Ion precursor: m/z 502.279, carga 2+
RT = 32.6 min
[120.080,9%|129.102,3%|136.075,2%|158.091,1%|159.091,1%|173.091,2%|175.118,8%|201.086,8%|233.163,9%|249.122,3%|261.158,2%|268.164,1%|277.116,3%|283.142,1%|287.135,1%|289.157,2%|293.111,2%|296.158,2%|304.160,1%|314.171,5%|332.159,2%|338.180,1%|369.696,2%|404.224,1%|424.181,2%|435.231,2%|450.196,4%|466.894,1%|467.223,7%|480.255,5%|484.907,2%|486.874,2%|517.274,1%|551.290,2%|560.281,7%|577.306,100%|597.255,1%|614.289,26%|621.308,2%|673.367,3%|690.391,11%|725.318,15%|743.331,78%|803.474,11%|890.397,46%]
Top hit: EALIPSFAR - very high, 99%
Modifications: none | Theoretical neutral mass: 1002.5498 Da | Explained intensity: 44% | Backbone bonds with an ion: 5 of 8 | Measured neutral mass: 1002.543 Da | Residues whose order the peaks leave open: E1-A2, S6-A8
Assigned peaks:
120.080 → immonium F
158.091 → y1-NH3
173.091 → a2
175.118 → y1
201.086 → b2
289.157 → y5++
296.158 → b3-H2O
314.171 → b3
332.159 → internal PSF
480.255 → y4
560.281 → y5-NH3
577.306 → y5
673.367 → y6-NH3
690.391 → y6
803.474 → y7
Probable second peptide in the scan: LFEFYER, charge 2, m/z 502.25; its peaks: b2 261.158, y2 304.160, y3 467.223, y4 614.289, y5 743.331, y6 890.397

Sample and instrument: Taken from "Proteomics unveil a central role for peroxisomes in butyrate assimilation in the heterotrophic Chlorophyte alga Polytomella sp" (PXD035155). Organism of origin: Polytomella sp. SAG 198.80. Sample details: strain: SAG 198.80; material: cells; medium: HAP medium with acetate (1 gC/L); time: exponential growth phase. Cleaved with trypsin. Source instrument: Q Exactive HF.